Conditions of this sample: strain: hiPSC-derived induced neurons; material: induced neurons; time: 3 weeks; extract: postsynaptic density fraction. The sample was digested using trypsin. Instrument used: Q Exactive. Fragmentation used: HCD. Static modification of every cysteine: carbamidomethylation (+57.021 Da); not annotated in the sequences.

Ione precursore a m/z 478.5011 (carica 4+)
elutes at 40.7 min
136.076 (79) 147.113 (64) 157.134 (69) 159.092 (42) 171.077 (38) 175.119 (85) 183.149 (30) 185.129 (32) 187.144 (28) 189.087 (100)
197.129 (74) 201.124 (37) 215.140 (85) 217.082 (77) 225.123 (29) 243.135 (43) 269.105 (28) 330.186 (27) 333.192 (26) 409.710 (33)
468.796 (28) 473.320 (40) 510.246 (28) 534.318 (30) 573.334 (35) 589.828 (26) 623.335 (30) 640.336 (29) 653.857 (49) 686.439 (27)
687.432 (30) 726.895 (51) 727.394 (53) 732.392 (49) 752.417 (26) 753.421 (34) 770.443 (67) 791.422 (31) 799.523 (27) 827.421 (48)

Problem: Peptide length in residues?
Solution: Residue count: 16.

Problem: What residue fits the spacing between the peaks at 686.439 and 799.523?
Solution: Observed difference: 113.084. Matching residue: leucine or isoleucine (L/I). Residue mass: 113.084.

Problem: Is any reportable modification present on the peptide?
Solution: No, nothing to report.

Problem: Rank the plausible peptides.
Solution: SELEEQQMHLNVGLRK [secure, 99%]

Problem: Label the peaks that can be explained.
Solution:
ion	m/z
a2	189.087
b2	217.082
y1	147.113
y12++ isotope	727.394
y12++	726.895
y11-NH3++	653.857
y4	473.320
y13++	791.422
y9++	534.318
y8++	468.796
y7	799.523
y6	686.439
y10-NH3++	589.828